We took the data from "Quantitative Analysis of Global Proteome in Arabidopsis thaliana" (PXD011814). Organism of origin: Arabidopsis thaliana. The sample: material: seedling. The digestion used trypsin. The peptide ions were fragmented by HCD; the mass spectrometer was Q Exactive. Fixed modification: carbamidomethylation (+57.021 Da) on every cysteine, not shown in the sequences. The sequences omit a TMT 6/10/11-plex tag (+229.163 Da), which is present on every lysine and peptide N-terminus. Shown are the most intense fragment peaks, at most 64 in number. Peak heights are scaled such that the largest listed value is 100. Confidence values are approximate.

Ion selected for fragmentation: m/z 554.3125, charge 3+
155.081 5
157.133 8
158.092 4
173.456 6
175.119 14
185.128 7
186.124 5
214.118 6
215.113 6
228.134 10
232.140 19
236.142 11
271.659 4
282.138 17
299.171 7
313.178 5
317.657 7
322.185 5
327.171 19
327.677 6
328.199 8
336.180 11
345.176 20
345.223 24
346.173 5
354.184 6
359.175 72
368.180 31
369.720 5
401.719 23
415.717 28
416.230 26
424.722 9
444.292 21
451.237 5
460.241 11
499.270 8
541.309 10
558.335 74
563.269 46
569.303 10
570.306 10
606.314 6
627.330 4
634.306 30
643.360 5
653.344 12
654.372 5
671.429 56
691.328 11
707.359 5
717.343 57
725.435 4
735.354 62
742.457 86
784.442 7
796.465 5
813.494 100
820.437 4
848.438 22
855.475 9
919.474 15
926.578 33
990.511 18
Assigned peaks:
ion	m/z
int. LA-CO	157.133
y1-NH3+	158.092
y1+	175.119
int. LA	185.128
int. NV-CO	186.124
int. NV	214.118
y2-NH3+	215.113
int. LN	228.134
y2+	232.140
int. ALN	299.171
y3-NH3+	328.199
y3+	345.223
b2+	416.230
y4+	444.292
b3-CH4SO+	499.270
y5-NH3+	541.309
y5+	558.335
b3+	563.269
b4-CH4SO+	570.306
a4+	606.314
b4+	634.306
a5+	707.359
b5-H2O+	717.343
y7-NH3+	725.435
b5+	735.354
y7+	742.457
b6-CH4SO+	784.442
y8-NH3+	796.465
y8+	813.494
a6+	820.437
b6+	848.438
b7-CH4SO+	855.475
b7+	919.474
y9+	926.578
b8+	990.511
Proposed sequence: EGM[Oxidation]ATLAALNVLGR, 99%
Molecular formula: C68[13C]4H126N19[15N]O22S | Intensity explained: 65% | Bond coverage: 12 of 13 | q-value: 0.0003